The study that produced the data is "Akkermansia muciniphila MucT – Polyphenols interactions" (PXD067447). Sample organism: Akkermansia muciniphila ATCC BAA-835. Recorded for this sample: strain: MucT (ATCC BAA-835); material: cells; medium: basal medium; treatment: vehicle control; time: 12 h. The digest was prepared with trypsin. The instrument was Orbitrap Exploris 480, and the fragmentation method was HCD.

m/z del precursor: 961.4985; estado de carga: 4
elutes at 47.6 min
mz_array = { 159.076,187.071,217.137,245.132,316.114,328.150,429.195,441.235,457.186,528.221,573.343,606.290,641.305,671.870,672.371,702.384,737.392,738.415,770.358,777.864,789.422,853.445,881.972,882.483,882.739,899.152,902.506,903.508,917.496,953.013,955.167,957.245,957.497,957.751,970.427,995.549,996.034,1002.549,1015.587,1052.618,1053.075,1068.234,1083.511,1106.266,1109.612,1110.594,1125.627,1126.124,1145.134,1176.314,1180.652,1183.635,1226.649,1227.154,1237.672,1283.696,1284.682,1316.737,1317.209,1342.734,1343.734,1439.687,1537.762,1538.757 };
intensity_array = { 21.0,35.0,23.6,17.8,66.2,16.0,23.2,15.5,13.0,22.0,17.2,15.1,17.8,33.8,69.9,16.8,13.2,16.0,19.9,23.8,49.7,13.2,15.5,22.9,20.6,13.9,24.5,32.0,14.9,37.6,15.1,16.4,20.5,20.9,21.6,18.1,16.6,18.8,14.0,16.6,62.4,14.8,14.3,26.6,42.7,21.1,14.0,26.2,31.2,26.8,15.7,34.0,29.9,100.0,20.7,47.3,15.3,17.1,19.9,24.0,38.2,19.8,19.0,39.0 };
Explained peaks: b4 (457.19), b5 (528.22), b11++ (606.29), b6 (641.31), y19+++ (702.38), y13++ (738.42), b7 (770.36), b15++ (777.86), y15++ (853.45), y16++ (917.50), y17++ (953.01), precursor-NH3++++ (957.25), precursor-NH3++++ isotope (957.50), precursor-NH3++++ 2nd isotope (957.75), b9 (970.43), y18++ (1002.55), y19++ (1053.08), y30+++ (1068.23), b10 (1083.51), y20++ (1109.61), y21++ (1145.13), y22++ (1180.65), y23++ (1237.67)
Hits:
1. STMHALEAEIQSANAAITVAKDDLNYTRLTAPITGR - 90%
Mods: none | Formula: C164H272N48O56S | Mass error: +0.4 ppm | Matched intensity: 31% | Cleavages seen: 17 of 35 | Protein match: Efflux transporter, RND family, MFP subunit (Amuc_2029, B2UP68) | Protein positions: 152-187 | Taxon: Akkermansia muciniphila | Stretches of unproven order: S1-H4, A8-E9, S12-A13, L24-R36
Further peaks fit a co-eluting peptide: DAELSDFIYRVEVPTELISEVRNGK, charge 3, m/z 960.50; its peaks: b2 (187.07), b3 (316.11), b4 (429.20), y5 (573.34), y7 (789.42), y8 (902.51), y9 (1015.59), y12 (1342.73), b13 (1537.76)